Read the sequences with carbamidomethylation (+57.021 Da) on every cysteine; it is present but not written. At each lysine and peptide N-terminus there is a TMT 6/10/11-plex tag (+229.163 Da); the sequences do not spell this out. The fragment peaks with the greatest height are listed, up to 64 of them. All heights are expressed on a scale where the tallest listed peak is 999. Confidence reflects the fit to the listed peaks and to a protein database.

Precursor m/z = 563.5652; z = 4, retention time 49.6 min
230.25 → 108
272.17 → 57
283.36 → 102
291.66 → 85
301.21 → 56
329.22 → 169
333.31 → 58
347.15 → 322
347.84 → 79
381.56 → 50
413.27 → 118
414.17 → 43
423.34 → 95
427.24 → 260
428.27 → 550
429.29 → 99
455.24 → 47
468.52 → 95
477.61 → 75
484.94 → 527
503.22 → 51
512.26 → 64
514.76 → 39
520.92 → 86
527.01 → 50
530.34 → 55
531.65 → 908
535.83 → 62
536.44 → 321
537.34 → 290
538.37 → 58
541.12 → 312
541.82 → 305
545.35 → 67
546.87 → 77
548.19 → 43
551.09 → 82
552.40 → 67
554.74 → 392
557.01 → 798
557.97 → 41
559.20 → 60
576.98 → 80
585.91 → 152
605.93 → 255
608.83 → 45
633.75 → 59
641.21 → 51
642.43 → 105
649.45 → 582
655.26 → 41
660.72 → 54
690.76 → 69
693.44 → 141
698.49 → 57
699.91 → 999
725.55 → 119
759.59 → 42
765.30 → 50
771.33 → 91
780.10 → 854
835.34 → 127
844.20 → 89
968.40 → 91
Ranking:
1. VVHQCTSELPQNKPR [confident]
Molecular formula: C91[13C]8H165N27[15N]2O28S | Calculated monoisotopic mass: 2250.2309 Da | Precursor mass error: +0.4 ppm | Matched intensity: 50% | Bonds covered: 10 of 14 | From protein: Queuine tRNA-ribosyltransferase catalytic subunit 1 (PAPYR_5699, A0ABQ8UKM3) | Neutral mass: 2250.232 Da | Stretches of unproven order: P10-K13, P14-R15
Peaks accounted for: {"y10^2": 699.91, "y11^2": 780.10, "y9^2": 649.45, "b2": 428.27, "y6^2": 484.94, "b4^2": 347.15, "y7^2": 541.12, "y8^2": 605.93, "b1": 329.22, "b8^2": 585.91, "b4": 693.44, "y4-H2O": 725.55, "b9^2": 642.43, "b3^2": 283.36, "b2 M+1": 429.29, "y6": 968.40, "y12^2": 844.20, "b8-H2O^2": 576.98, "y2": 272.17, "a1": 301.21}

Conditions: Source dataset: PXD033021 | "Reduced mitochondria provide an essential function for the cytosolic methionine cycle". This sample is of Paratrimastix pyriformis origin. Experimental condition: material: cells; tmt channels: differential centrifugation subcellular fractions (LOPIT). Cleavage enzyme: trypsin. Acquisition: CID on Orbitrap Fusion. Fragment masses are of low resolution, good to about 0.5 m/z.